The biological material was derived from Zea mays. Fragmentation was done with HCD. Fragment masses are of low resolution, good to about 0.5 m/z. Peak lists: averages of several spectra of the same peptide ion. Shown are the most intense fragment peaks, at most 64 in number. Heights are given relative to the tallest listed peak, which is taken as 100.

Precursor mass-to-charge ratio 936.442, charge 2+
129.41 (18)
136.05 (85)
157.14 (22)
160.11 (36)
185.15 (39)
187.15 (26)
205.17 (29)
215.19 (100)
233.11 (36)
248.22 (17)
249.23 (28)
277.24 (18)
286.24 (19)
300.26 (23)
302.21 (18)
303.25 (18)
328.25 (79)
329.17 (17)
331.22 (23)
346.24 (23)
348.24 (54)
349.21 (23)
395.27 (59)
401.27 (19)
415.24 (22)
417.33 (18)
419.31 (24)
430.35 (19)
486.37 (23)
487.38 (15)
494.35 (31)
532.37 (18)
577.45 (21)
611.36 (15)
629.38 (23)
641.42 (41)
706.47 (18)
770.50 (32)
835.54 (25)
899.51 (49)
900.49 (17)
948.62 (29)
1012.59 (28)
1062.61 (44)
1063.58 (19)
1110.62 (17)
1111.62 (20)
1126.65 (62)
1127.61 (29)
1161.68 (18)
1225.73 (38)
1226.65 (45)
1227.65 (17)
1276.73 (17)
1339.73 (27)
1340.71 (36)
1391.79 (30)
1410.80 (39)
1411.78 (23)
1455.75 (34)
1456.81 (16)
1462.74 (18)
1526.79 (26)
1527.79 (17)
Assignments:
248.22,y2 +TK
395.27,y3 +M[+15.9949]
494.35,y4 +V
641.42,y5 +F
770.50,y6 +E
899.51,y7 +E
1012.59,y8 +L
1126.65,y9 +N
1225.73,y10 +V
1340.71,y11 +D
1455.75,y12 +D
1526.79,y13 +A
233.11,b2 +MT
346.24,b3 +L
417.33,b4 +A
532.37,b5 +D
215.19,b2-18
328.25,b3-18
629.38,b6-18
205.17,a2
900.49,y7 iso1
1127.61,y9 iso1
1456.81,y12 iso1
1527.79,y13 iso1
Match: MTLADDVNLEEFVM[+15.9949]TK
Confidence in the match: 99%
Alternatives: none in contention
Modified residues: oxidation on M14
Molecular formula: C80H130N18O29S2
Calculated mass: 1870.8693 Da
Backbone bonds with an ion: 13 of 15
Residues the ladder does not order: M1-T2, T15-K16